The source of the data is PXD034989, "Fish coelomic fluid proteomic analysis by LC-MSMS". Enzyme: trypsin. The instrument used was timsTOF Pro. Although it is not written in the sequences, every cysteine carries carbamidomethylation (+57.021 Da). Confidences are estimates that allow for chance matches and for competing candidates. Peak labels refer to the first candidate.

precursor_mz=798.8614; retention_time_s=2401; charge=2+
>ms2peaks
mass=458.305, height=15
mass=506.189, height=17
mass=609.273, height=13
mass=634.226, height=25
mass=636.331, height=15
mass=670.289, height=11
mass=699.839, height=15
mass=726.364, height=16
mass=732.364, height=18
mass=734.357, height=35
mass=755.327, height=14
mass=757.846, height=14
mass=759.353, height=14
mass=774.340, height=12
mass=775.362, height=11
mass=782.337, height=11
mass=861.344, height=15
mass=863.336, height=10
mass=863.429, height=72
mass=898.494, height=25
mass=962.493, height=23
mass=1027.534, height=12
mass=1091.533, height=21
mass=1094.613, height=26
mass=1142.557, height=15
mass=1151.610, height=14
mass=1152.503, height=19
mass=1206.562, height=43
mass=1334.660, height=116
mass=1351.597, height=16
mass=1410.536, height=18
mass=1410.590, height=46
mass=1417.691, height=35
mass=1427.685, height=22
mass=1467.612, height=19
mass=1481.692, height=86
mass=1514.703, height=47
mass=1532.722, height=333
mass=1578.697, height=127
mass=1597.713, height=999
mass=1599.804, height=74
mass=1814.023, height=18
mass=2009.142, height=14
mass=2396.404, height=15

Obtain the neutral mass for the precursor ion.
Taking the proton mass 1.00728 off the m/z and then multiplying by 2 gives 1595.708 Da.

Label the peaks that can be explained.
y4 458.305, y7 863.429, y8 962.493, y9 1091.533, y10 1206.562, y11 1334.660, y12 1481.692, b4 506.189, b7 863.336, y8-CH4SO 898.494, y9-CH4SO 1027.534, y10-CH4SO 1142.557, y12-CH4SO 1417.691

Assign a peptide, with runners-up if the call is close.
DM[Oxidation]KDEVEEM[Oxidation]VLAR (confidence 99%)

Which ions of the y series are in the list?
y4, y7, y8, y9, y10, y11 and y12.

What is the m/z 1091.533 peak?
m/z 1091.533 represents y9, namely the last 9 residues (EVEEMVLAR), charge 1+.

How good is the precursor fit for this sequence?
Using the theoretical m/z of 798.8658, one obtains an error of -5.5 ppm.

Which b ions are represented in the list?
b4 and b7.